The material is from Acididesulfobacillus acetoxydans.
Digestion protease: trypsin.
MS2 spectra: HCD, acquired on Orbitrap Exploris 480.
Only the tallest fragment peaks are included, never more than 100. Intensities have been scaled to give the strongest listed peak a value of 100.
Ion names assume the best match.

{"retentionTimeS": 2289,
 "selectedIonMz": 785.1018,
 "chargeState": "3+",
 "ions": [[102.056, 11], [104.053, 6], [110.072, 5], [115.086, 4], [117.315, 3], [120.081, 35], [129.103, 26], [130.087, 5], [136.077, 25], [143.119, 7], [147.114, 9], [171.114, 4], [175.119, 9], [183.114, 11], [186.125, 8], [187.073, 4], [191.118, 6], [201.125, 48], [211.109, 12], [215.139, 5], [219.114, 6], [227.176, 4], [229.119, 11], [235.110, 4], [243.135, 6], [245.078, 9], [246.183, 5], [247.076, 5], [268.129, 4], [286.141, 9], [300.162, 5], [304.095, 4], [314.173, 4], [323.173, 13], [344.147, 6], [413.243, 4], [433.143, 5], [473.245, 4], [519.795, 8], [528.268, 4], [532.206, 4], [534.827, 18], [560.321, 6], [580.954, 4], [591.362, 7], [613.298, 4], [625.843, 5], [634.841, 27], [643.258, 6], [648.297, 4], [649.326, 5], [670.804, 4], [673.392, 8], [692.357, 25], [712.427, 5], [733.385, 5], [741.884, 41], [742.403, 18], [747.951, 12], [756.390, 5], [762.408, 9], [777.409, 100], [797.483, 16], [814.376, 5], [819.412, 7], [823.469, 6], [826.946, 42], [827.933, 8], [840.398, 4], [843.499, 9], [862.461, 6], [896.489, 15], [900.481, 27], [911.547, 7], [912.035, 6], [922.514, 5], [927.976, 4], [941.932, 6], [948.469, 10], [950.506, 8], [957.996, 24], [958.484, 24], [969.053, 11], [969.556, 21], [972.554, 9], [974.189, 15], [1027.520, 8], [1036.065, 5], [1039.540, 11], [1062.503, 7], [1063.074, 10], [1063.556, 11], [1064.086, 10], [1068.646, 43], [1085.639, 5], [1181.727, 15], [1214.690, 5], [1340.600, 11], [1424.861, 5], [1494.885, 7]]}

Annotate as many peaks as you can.
147.114 = y(1), 246.183 = y(2), 1068.646 = y(9), 534.827 = y(9) 2+, 1181.727 = y(10), 591.362 = y(10) 2+, 712.427 = y(12) 2+, 1494.885 = y(13), 747.951 = y(13) 2+, 797.483 = y(14) 2+, 911.547 = y(16) 2+, 969.053 = y(17) 2+, 1063.074 = y(19) 2+, 229.119 = b(2), 286.141 = b(3), 532.206 = b(5), 129.103 = y(1)-H2O, 130.087 = y(1)-NH3, 211.109 = b(2)-H2O, 268.129 = b(3)-H2O, 102.056 = a(1), 201.125 = a(2), 304.095 = int. GMD, 314.173 = int. AEI, 344.147 = int. DEV, 413.243 = int. VAEI, 433.143 = int. GMDE, 104.053 = immonium M, 969.556 = y(17) 2+ iso1

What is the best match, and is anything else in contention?
  EVGMDEVVAEILPQDKIQIVK: very strong, 99%